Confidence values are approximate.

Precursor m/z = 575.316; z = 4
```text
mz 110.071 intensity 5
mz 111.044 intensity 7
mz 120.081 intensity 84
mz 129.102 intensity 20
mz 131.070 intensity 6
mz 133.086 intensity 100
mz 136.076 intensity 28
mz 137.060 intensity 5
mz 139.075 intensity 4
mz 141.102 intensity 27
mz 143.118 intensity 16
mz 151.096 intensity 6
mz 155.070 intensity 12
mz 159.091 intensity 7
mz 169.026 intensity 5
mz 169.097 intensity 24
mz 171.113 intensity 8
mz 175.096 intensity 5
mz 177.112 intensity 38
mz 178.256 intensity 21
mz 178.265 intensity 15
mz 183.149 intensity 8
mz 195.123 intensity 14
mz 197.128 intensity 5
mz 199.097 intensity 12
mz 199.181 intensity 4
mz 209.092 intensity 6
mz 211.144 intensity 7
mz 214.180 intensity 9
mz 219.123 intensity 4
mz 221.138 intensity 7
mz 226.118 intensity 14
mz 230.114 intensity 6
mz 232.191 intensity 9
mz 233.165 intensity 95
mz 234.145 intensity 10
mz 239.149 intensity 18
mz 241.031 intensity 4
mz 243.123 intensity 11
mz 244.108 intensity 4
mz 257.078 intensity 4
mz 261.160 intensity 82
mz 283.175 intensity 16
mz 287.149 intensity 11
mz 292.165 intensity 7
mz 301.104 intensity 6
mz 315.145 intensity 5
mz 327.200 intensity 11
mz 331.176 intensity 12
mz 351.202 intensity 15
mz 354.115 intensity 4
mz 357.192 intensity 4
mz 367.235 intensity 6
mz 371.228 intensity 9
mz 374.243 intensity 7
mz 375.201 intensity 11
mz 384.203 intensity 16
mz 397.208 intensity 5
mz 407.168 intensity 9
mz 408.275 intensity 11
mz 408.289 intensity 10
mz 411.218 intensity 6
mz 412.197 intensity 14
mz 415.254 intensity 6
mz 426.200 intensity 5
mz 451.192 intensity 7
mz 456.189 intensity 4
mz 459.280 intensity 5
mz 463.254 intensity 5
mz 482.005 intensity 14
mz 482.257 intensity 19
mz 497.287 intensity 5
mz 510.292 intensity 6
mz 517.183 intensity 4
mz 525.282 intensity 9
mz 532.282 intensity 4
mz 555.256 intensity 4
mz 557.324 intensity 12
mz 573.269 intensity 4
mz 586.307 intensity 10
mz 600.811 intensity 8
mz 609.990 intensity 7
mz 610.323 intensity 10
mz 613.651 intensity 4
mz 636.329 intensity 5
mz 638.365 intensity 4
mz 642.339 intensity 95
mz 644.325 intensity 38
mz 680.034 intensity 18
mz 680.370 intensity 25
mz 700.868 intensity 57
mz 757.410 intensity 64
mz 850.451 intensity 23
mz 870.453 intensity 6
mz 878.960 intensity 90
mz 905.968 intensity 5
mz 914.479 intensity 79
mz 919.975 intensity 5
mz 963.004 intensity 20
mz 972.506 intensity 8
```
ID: FLLPAGWILSHLETYRRPE
Match confidence: 0.99
Mods: none
Molecular formula: C109H164N28O27
Calculated monoisotopic mass: 2297.2321 Da
Matched intensity: 62%
Backbone bonds with an ion: 11 of 18
Protein match: Cytochrome c oxidase subunit 8A, mitochondrial (COX8A, P10176)
Position in protein: 51-69
Taxon: Homo sapiens
Neutral mass: 2297.235 Da
Order not fixed by the main ion series: F1-L2, L12-E13, T14-E19
Peaks accounted for:
ion	m/z
y6(2+)	411.218
y8(2+)	532.282
y9(2+)	600.811
y10(2+)	644.325
y11(2+)	700.868
y12(2+)	757.410
y13(2+)	850.451
y14(2+)	878.960
y14(3+)	586.307
y15(2+)	914.479
y15(3+)	609.990
y16(2+)	963.004
y16(3+)	642.339
y16(4+)	482.005
y17(3+)	680.034
b2	261.160
b3	374.243
y14-17(2+)	870.453
y15-17(2+)	905.968
a2	233.165
internal-PA-28	141.102
internal-PA	169.097
internal-LP-28	183.149
internal-LP	211.144
internal-PAG	226.118
internal-GW	244.108
internal-AGW	315.145
internal-GWI	357.192
internal-PAGW	412.197
internal-PAGWI	525.282
internal-PAGWIL	638.365
H immonium	110.071
F immonium	120.081
Y immonium	136.076
W immonium	159.091
y16(4+) 13C	482.257
y15(3+) 13C	610.323
y17(3+) 13C	680.370

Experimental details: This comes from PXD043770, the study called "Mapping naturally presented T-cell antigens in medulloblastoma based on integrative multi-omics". The sample under study is from Homo sapiens. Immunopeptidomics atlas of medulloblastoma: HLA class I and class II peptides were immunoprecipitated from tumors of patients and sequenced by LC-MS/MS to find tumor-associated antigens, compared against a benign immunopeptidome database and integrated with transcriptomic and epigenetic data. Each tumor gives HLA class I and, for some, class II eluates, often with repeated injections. Conditions of this sample: material: brain tumor tissue; clinical group: medulloblastoma; extract: HLA class II immunoprecipitation (Tü39 and L243). Which protease was used? None; the peptides were measured undigested. MS/MS on Orbitrap Fusion Lumos, fragmentation by HCD.